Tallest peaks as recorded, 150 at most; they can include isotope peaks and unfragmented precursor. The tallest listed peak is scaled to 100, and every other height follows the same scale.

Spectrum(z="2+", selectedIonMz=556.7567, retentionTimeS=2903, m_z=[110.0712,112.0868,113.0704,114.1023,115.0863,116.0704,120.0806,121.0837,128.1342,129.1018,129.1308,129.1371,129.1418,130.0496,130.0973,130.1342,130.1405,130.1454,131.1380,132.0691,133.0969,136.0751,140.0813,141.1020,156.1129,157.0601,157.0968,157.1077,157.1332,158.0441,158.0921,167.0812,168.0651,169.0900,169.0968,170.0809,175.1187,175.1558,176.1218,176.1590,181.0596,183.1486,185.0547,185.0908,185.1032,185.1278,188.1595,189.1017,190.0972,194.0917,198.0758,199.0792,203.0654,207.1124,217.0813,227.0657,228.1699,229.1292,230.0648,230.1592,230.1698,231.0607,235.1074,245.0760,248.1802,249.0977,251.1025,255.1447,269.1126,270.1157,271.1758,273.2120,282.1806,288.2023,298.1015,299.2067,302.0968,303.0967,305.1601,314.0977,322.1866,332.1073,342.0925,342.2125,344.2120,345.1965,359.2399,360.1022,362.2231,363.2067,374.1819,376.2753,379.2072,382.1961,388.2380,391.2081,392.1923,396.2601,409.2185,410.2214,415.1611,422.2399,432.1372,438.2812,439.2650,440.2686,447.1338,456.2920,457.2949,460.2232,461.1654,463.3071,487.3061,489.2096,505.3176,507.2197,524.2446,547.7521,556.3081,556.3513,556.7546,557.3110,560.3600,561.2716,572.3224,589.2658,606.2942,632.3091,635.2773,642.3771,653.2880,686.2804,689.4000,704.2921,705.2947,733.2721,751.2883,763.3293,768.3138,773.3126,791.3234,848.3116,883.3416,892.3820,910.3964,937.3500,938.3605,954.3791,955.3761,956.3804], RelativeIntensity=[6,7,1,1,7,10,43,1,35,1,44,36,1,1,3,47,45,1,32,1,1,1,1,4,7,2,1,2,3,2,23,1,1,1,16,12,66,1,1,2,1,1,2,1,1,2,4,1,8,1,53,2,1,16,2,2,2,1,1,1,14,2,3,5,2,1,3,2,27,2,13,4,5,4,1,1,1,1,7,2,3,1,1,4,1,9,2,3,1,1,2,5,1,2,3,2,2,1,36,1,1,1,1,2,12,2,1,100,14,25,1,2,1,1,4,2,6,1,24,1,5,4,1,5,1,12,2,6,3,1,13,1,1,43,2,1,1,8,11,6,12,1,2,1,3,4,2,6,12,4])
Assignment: [TMT6plex]-DDEDSFR
Confidence: 99%
Next best: none
Modified residues: a TMT 6/10/11-plex tag on the N-terminus; Formula: C43[13C]4H70N11[15N]O19; Monoisotopic mass: 1111.4985 Da; Explained intensity: 58%; Cleavages seen: 6 of 6; Organism: Homo sapiens; Observed mass: 1111.499 Da; Stretches of unproven order: none
Fragment assignments: y1 at 175.1187, reporter at 130.1342, reporter at 130.1405, reporter at 129.1308, imm F at 120.0806, b4 at 704.2921, y3 at 409.2185, reporter at 129.1371, reporter at 128.1342, reporter at 131.1380, b2 at 460.2232, y1-NH3 at 158.0921, int SF-CO at 207.1124, tag ion at 230.1698, y5 at 653.2880, b5 at 791.3234, b3 at 589.2658, y6 at 768.3138, b1 at 345.1965, a5 at 763.3293, imm R-NH3 at 112.0868, y2-NH3 at 305.1601, b5-H2O at 773.3126, y4 at 524.2446, a3 at 561.2716, int DE at 245.0760, precursor++ at 556.7546, int SF at 235.1074, y2 at 322.1866, int DED at 360.1022, y5-H2O at 635.2773, y3-H2O at 391.2081, y4-NH3 at 507.2197, y3-NH3 at 392.1923, y1-H2O at 157.1077, int DS-H2O at 185.0547, b4 M+1 at 705.2947, int DE-CO at 217.0813, int DE-H2O at 227.0657, int EDS-H2O at 314.0977, int EDS at 332.1073, int DS at 203.0654, reporter at 129.1418, int DED-H2O at 342.0925, y6-NH3 at 751.2883, reporter at 130.1454, b4-H2O at 686.2804, y3 M+1 at 410.2214, int DEDS at 447.1338, y1 M+1 at 176.1218, imm F M+1 at 121.0837, precursor-H2O++ at 547.7521

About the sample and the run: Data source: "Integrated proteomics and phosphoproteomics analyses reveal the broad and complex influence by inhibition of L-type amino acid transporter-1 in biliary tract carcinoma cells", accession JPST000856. The biological material was derived from Homo sapiens. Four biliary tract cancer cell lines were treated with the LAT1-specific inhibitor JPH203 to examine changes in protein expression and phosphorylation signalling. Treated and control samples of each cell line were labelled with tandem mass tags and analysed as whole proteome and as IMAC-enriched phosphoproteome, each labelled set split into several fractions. Conditions of this sample: strain: KKU-100; material: biliary tract cancer cells; extract: whole proteome. Digestion was done with trypsin. Data acquired on Q Exactive.